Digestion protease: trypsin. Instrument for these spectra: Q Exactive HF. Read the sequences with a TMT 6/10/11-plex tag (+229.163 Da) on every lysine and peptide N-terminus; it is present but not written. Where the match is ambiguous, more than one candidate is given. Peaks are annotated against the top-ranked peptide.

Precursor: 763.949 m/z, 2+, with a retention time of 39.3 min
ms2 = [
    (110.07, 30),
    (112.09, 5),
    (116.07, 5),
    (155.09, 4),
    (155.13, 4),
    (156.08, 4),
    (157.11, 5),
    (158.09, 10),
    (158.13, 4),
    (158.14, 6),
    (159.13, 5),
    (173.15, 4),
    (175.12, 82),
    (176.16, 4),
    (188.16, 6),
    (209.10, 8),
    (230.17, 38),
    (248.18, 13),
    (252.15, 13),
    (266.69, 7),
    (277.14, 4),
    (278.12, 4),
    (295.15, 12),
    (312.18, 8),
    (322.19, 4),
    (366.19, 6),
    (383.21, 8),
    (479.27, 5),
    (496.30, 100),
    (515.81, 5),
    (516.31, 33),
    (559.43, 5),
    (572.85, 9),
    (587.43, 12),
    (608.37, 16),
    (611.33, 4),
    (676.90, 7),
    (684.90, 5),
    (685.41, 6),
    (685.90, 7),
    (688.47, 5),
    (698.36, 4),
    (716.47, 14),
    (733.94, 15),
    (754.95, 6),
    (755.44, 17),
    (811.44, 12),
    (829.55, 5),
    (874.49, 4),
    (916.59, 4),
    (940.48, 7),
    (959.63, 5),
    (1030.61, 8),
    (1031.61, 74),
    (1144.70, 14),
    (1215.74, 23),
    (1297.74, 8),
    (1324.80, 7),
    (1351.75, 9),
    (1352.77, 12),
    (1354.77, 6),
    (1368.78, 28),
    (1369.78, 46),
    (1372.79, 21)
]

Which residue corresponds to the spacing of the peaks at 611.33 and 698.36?
Gap of 87.03 observed, consistent with residue mass 87.03 for serine (S).

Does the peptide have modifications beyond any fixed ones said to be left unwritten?
Negative.

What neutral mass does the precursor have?
Neutral mass: 1525.883 Da; formula: (m/z − 1.00728) × 2.

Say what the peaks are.
175.12	y1 +R
312.18	y2 +H
383.21	y3 +A
496.30	y4 +I
611.33	y5 +D
698.36	y6 +S
811.44	y7 +L
940.48	y8 +E
587.43	b1 +K
716.47	b2 +E
829.55	b3 +L
916.59	b4 +S
1031.61	b5 +D
516.31	b5^2
1144.70	b6 +I
572.85	b6^2
1215.74	b7 +A
608.37	b7^2
676.90	b8^2 +H
157.11	y1-H2O
158.09	y1-NH3
295.15	y2-NH3
366.19	y3-NH3
479.27	y4-NH3
559.43	a1
688.47	a2
754.95	precursor-H2O^2
755.44	precursor-NH3^2
209.10	AH internal
322.19	IAH internal
110.07	imm. H
112.09	imm. R-NH3
230.17	cleaved tag

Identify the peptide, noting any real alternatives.
KELSDIAHR
Match confidence: very high